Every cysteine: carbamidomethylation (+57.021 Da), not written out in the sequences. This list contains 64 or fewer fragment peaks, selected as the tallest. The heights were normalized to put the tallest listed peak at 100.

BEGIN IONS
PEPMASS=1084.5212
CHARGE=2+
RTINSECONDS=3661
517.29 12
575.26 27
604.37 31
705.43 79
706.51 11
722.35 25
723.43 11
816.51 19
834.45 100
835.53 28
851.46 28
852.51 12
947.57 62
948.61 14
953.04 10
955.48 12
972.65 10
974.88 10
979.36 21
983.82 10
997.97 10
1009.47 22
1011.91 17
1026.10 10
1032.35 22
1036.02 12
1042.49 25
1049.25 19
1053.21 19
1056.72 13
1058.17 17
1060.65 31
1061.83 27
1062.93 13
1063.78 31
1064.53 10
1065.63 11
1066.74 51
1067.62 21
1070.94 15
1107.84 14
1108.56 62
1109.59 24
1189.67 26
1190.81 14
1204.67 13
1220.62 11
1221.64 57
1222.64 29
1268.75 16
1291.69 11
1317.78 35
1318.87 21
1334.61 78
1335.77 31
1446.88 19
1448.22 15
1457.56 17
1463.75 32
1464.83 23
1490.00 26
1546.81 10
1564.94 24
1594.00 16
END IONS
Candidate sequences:
  [Delta:H(2)C(2)]-AAYDQFEQELLETSQELK	0.90
Calculated monoisotopic mass: 2167.0321 Da
Precursor error: -2.0 ppm
Explained intensity: 65%
Protein: Uncharacterized protein YfjA (yfjA, O31558)
Position in protein: 55-72
Species: Bacillus subtilis
Measured neutral mass: 2167.028 Da
Order not shown by the fragments: A2-Q5, Q15-K18
Ion assignments:
834.45 → y7
705.43 → y6
1334.61 → b11
1108.56 → b9
947.57 → y8
1221.64 → b10
1317.78 → y11
1463.75 → b12
1060.65 → y9
604.37 → y5
1335.77 → b11 13C
1222.64 → b10 13C
851.46 → b7
835.53 → y7 13C
575.26 → b5
1189.67 → y10
722.35 → b6
1109.59 → b9 13C
1464.83 → b12 13C
979.36 → b8
1318.87 → y11 13C
816.51 → y7-18
1446.88 → y12
1594.00 → y13
948.61 → y8 13C
1190.81 → y10 13C
1204.67 → b10-17
517.29 → y4
1036.02 → y17^2
852.51 → b7 13C
706.51 → y6 13C
723.43 → b6 13C
1546.81 → b13-18

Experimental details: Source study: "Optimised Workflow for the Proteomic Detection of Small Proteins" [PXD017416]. The material is from Bacillus subtilis subsp. subtilis str. 168. Recorded for this sample: strain: 168 trp+; material: cells (intracellular proteins); extract: Lys-C digest; method: LTQ Orbitrap Elite, CID. MS/MS fragmentation: CID. Expect fragment mass errors of up to 0.5 m/z.